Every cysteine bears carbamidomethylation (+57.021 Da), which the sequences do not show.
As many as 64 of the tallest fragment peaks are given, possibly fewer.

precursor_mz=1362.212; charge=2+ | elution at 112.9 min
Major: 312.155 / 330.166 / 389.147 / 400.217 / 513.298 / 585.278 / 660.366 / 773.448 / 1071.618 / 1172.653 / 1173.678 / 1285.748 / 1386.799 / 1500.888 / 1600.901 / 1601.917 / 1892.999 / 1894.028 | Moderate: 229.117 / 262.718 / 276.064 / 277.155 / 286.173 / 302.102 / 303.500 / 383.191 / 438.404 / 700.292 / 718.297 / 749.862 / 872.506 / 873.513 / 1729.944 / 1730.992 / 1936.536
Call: LDTLCDLYETLTITQAVIFINTR[Label:13C(6)15N(4)] [about even, 50%]; or LDTLCDLYETLTITQAVIFLNTR[Label:13C(6)15N(4)] [about even, 50%]
The sequence fits with Ile and with Leu.
Peak assignments under the best match:
ion	m/z
y2	286.173
y3	400.217
y4	513.298
y5	660.366
y6	773.448
y7	872.506
y9	1071.618
y10	1172.653
y11	1285.748
y12	1386.799
y14	1600.901
y15	1729.944
y16	1892.999
b2	229.117
b3	330.166
b6	718.297
y3-NH3	383.191
b3-H2O	312.155
b5-H2O	585.278
b6-H2O	700.292
int(CD)	276.064
int(LY)	277.155
int(LCD)	389.147
y14+i	1601.917

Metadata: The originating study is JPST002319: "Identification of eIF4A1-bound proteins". The biological material was derived from Homo sapiens. Sample details: strain: HEK293; material: cells; extract: streptavidin pulldown; silac mix: light naive cells vs heavy SBP-tagged eIF4A1-expressing cells. Proteolysis: trypsin. The instrument used was Q Exactive.